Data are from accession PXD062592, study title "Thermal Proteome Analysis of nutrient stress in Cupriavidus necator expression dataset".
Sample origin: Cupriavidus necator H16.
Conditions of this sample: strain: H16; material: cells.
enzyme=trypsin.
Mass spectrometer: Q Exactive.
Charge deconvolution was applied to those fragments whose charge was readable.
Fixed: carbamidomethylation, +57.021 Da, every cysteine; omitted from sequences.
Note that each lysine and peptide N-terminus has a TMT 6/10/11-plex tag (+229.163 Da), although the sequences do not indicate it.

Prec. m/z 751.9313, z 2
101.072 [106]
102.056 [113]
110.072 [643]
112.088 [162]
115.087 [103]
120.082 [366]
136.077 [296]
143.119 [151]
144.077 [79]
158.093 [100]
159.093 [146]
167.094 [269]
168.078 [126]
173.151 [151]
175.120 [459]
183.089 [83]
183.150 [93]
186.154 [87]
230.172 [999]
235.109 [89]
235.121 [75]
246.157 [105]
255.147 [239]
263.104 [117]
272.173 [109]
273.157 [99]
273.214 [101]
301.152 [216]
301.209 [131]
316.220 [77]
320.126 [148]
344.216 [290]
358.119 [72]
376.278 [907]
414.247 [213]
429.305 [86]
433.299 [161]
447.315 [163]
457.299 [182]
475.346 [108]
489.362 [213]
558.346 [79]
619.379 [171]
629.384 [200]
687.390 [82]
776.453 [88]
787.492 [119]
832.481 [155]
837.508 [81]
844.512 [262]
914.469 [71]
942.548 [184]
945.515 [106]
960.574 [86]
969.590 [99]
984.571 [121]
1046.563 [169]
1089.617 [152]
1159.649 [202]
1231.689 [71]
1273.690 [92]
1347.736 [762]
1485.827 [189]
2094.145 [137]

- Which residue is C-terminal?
  Arginine, symbol R.

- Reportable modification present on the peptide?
  Negative.

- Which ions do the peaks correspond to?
  y1 +R = 175.12, y2 +P = 272.17, y4 +AA = 414.25, y9 = 945.52, y10 +T = 1046.56, y11 +I = 1159.65, b1 +N = 344.22, b2 +I = 457.30, b3 +T = 558.35, b4 +A = 629.38, b5 +F = 776.45, b7 +AL = 960.57, b8 +E = 1089.62, b10 +AA = 1231.69, y1-NH3 = 158.09, y2-NH3 = 255.15, a1 = 316.22, a2 = 429.31, E immonium = 102.06, R-NH3 immonium = 112.09, F immonium = 120.08, cleaved tag = 230.17

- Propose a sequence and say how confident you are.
  NITAFALEAAPR
Confidence in the match: 99%
Next best: none close

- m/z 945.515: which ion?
  The ion observed at m/z 945.515 is y9. It represents the last 9 residues (AFALEAAPR), charge 1+.

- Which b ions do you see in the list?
  b1, b2, b3, b4, b5, b7, b8 and b10.

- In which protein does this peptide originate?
  NAD(P) transhydrogenase subunit alpha part 1 (pntAa3, Q0K718), residues 108 to 119 (other genes whose proteins hold it: 2).